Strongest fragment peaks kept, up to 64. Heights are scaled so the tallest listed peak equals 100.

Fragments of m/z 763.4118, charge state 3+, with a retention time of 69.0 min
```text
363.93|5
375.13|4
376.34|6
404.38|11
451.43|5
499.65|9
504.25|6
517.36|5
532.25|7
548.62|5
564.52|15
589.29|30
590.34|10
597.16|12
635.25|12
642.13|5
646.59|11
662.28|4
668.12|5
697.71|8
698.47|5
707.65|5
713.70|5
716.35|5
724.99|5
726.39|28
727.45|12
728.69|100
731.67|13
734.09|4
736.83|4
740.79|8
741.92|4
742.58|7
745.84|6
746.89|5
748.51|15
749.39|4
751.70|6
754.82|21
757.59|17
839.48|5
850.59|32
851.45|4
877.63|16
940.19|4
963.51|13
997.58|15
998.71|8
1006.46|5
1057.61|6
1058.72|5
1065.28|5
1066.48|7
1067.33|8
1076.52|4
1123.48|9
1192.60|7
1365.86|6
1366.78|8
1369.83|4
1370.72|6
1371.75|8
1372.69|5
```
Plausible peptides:
1) (+304.21)-TTQLEEGEVGTLHPVFAR, probability 0.99
Elemental formula: C95[13C]7H163N25[15N]2O32; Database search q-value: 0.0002; From protein: KICSTOR complex protein SZT2 (SZT2, Q5T011); Position in protein: 2507-2524; Protein's organism: Homo sapiens; Measured neutral mass: 2287.214 Da
Peak labels: 850.59 (b13^2+); 589.29 (y5); 726.39 (y6); 757.59 (precursor-H2O^3+); 877.63 (b5); 748.51 (b4); 997.58 (y9); 727.45 (y6 isotope); 635.25 (b3); 646.59 (b9^2+); 590.34 (y5 isotope); 499.65 (y9^2+); 697.71 (y13-H2O^2+ or y13-NH3^2+); 998.71 (y9 isotope); 1192.60 (b8); 1057.61 (b17^2+); 1006.46 (b6); 839.48 (y7); 642.13 (y12^2+); 749.39 (b4 isotope)

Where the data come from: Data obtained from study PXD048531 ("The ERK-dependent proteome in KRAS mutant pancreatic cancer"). The sample originates from Homo sapiens. The study maps ERK-dependent protein and phosphosite changes in KRAS mutant pancreatic cancer cell lines treated with the selective ERK1/2 inhibitor SCH772984 or DMSO for 1 and 24 h. Each cell line forms one TMTpro 16-plex set (quadruplicates per condition and time), fractionated by high-pH reversed phase and analysed for global proteome and Fe-NTA/TiO2-enriched phosphoproteome. Conditions of this sample: material: cultured cells; health: pancreatic ductal adenocarcinoma (KRAS mutant); extract: total peptides (global proteome); multiplexed conditions: SCH772984 1 uM vs vehicle (DMSO), 1 h and 24 h; fraction: 16. Protease for the digest: trypsin. How were the spectra acquired? On Orbitrap Fusion Lumos, using CID. Fragment tolerance: 0.5 m/z.